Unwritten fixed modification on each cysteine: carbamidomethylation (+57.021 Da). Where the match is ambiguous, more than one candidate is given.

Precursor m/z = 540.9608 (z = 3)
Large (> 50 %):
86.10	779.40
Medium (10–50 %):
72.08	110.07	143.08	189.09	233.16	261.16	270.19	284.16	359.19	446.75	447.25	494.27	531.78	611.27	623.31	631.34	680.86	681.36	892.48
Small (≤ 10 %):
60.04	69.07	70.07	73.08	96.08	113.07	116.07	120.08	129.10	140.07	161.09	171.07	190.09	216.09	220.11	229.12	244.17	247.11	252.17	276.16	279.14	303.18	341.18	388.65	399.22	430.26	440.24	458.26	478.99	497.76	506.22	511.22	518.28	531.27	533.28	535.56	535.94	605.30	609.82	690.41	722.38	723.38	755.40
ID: unassigned
Neutral mass: 1619.861 Da

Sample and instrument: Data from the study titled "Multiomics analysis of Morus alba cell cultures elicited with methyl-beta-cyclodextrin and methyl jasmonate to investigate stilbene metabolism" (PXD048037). This one is from Morus alba. Conditions of this sample: material: suspension culture cells; extract: total protein, phenol extraction, tryptic digest. Proteolytic enzyme: trypsin. Tandem mass spectra were obtained on 6550 iFunnel Q-TOF LC/MS by means of CID fragmentation.